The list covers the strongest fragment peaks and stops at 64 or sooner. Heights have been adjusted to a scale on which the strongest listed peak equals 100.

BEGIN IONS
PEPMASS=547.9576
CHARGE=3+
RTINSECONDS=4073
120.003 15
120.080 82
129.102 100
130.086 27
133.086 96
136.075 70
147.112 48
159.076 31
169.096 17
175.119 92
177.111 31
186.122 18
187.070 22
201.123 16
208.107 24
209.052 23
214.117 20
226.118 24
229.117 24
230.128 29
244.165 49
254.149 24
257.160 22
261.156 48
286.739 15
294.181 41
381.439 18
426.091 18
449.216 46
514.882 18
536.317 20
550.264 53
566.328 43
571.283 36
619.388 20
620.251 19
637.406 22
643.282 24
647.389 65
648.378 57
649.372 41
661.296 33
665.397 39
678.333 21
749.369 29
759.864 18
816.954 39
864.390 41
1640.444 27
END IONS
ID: QPILNVLDAQTGMNK
Chance of being right: 99%
Also possible: -
Modifications: none | Elemental formula: C70H120N20O23S | Error: -2.8 ppm | Bonds covered: 10 of 14 | Order not fixed by the main ion series: Q1-P2, I3-N5, G12-M13
Identified fragments: 129.10 y1-H2O | 130.09 y1-NH3 | 147.11 y1 | 208.11 b2-H2O | 226.12 b2 | 261.16 y2 | 449.22 y4 | 550.26 y5 | 566.33 b5 | 637.41 a6 | 647.39 b6-H2O | 648.38 b6-NH3 | 661.30 y6-NH3 | 665.40 b6 | 678.33 y6 | 749.37 y7 | 864.39 y8

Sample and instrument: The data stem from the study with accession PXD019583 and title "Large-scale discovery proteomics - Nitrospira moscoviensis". Sampled organism(s): Nitrospira moscoviensis. Sample conditions: run type: fraction series; strain: M-1; genome: NZ_CP011801.1; material: cells; medium: NOB mineral salts medium with nitrite; setting: membrane bioreactor, steady state; extract: soluble protein fraction, high pH reversed-phase fractionated; fraction: high pH fraction 8. The digesting enzyme was trypsin. Instrument = Q Exactive.